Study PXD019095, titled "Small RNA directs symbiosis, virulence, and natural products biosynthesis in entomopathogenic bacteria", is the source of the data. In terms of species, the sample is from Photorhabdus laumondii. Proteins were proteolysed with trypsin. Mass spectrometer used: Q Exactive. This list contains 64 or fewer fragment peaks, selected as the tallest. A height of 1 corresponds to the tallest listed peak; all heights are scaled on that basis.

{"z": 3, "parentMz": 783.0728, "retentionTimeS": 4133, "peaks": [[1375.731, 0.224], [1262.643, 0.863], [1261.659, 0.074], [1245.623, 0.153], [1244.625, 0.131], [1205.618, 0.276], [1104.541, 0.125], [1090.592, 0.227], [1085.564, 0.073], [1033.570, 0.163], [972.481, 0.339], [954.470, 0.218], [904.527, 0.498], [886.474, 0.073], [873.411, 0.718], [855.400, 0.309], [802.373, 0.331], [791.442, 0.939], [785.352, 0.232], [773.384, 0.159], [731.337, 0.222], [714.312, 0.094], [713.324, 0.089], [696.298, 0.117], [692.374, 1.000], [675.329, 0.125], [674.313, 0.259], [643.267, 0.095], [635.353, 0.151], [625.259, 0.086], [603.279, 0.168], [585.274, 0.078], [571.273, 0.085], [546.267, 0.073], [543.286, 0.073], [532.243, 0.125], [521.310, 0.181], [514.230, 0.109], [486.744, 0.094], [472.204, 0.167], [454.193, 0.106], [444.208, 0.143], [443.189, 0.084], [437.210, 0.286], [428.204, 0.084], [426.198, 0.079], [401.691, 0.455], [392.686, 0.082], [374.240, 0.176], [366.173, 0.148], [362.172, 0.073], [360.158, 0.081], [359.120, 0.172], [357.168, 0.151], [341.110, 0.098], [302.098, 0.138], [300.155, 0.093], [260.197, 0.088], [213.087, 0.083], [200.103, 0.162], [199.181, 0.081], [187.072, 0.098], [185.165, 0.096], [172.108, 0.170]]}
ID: QAPDFTAAAVLGN(+0.98)GEIVGNFNLK
Confidence: firm
Formula: C105H163N27O34; Calculated monoisotopic mass: 2346.1856 Da; Bonds covered: 16 of 22; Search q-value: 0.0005; Protein: Thioredoxin peroxidase (GPY51_09470, A0A6L9JIT7); Protein positions: 7-29
Marked peaks: [(172.108, "a(2)"), (187.072, "int GE"), (200.103, "b(2)"), (213.087, "int PD"), (260.197, "y(2)"), (300.155, "int GEI"), (302.098, "int N(+0.98)GE"), (359.120, "int GN(+0.98)GE"), (360.158, "int PDF"), (374.240, "y(3)"), (521.310, "y(4)"), (532.243, "int PDFTA"), (603.279, "int PDFTAA"), (635.353, "y(5)"), (643.267, "b(6)-NH3"), (692.374, "y(6)"), (713.324, "b(7)-H2O"), (714.312, "b(7)-NH3"), (731.337, "b(7)"), (785.352, "b(8)-NH3"), (791.442, "y(7)"), (802.373, "b(8)"), (855.400, "b(9)-H2O"), (873.411, "b(9)"), (886.474, "y(18)-NH3++"), (904.527, "y(8)"), (954.470, "b(10)-H2O"), (972.481, "b(10)"), (1033.570, "y(9)"), (1085.564, "b(11)"), (1090.592, "y(10)"), (1205.618, "y(11)"), (1244.625, "y(12)-H2O"), (1245.623, "y(12)-NH3"), (1262.643, "y(12)"), (1375.731, "y(13)")]